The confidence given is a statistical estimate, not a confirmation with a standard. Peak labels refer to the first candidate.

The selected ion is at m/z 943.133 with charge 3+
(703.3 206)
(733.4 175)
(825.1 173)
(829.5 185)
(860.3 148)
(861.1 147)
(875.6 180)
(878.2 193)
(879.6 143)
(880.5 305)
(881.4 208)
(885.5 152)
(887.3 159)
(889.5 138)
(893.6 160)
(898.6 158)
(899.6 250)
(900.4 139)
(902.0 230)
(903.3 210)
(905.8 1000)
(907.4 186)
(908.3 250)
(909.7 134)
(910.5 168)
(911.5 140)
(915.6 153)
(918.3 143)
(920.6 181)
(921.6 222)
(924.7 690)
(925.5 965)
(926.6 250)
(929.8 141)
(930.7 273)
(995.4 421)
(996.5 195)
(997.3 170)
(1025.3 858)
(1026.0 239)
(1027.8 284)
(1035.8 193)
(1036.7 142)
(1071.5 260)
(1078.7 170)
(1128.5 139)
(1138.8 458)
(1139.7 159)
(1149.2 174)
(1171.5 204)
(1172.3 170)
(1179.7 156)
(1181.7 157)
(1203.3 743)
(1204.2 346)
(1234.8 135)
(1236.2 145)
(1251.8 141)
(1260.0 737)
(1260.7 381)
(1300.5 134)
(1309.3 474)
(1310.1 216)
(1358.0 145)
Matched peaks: 733.4 y6 | 825.1 b15²⁺ | 860.3 b16²⁺ | 880.5 y7 | 881.4 y7+i | 889.5 b9-H2O | 910.5 y15²⁺ | 995.4 y8 | 1025.3 y18²⁺ | 1138.8 y20²⁺ | 1149.2 b21²⁺ | 1179.7 y10 | 1203.3 y21²⁺ | 1260.0 y22²⁺ | 1309.3 y23²⁺
Matches:
- IPVIENLGATLDQFDAIDFSDNEIR and a sodium ion in place of a proton (+21.982 Da), position not fixed by the fragments | 0.90
Organism: Homo sapiens

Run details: The sample was obtained from Homo sapiens. Recorded for this sample: strain: HEK293T; material: cells; treatment: bait: MALAT1-targeting guide RNA; method: CARPID proximity labelling, LC-MS/MS. The protease used was trypsin. Fragments were measured at unit resolution, so match them within 0.5 m/z.